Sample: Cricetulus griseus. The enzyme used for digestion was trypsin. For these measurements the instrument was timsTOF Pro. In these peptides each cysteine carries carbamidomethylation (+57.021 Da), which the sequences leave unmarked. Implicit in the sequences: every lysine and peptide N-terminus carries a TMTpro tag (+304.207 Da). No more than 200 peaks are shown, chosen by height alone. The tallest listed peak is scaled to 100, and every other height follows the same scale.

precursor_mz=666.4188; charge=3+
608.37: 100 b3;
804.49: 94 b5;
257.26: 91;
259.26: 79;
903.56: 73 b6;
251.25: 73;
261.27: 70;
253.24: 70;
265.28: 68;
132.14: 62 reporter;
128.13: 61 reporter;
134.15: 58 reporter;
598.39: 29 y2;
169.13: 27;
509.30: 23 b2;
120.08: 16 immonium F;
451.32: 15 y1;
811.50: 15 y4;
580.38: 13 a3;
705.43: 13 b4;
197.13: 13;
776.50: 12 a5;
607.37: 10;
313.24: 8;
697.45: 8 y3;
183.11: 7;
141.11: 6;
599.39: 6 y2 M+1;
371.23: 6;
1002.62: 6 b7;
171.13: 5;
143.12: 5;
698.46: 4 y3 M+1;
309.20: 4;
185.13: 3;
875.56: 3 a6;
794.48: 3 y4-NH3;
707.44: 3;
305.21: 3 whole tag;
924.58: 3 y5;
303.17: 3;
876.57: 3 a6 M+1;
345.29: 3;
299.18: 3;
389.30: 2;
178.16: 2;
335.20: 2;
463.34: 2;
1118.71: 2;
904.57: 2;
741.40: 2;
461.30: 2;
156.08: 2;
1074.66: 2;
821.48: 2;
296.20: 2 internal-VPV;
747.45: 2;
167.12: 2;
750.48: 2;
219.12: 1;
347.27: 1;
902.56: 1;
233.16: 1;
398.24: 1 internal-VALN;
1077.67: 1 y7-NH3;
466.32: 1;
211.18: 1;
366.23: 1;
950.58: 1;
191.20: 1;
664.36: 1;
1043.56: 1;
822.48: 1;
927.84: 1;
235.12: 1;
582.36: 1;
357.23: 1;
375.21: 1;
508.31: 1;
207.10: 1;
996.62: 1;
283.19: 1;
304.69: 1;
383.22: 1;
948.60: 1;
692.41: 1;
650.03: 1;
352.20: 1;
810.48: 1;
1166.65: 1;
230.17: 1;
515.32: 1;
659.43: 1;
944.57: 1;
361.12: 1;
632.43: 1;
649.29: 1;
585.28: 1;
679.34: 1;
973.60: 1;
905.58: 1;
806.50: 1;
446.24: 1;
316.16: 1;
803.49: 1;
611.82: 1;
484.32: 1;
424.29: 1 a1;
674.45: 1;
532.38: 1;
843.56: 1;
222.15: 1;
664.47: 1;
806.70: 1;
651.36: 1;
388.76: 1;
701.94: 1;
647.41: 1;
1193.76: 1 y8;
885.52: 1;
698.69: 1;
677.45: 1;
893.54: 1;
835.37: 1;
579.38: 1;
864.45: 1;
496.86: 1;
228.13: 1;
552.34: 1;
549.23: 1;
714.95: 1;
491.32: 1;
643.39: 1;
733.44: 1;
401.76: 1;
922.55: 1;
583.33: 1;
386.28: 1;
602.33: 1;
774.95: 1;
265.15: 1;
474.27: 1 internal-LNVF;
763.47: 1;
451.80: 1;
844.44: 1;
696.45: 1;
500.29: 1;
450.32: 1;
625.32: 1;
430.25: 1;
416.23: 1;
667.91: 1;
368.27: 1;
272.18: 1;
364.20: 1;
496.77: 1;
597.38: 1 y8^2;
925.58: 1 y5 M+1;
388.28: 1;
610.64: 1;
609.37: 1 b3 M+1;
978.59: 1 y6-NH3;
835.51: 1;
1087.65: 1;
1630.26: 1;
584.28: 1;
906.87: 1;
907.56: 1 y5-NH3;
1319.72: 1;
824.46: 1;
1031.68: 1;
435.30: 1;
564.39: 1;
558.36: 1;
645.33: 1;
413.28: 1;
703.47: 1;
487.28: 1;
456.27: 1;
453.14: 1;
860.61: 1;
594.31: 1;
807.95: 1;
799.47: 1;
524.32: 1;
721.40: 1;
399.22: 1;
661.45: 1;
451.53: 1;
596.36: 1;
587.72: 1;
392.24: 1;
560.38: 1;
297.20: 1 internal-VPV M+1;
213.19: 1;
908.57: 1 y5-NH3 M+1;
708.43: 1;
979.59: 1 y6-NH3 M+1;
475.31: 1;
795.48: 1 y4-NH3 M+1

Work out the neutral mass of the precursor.
(m/z − 1.00728) × 3 = 1996.235 Da.

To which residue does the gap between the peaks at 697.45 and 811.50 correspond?
The spacing comes out at 114.05. That corresponds to asparagine (N), residue mass 114.04.

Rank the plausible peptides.
* FGVPVVVALNVFK | 0.99

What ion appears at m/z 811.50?
It is y4 at m/z 811.50: the last 4 residues (NVFK), charge 1+.

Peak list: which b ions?
b2, b3, b4, b5, b6 and b7.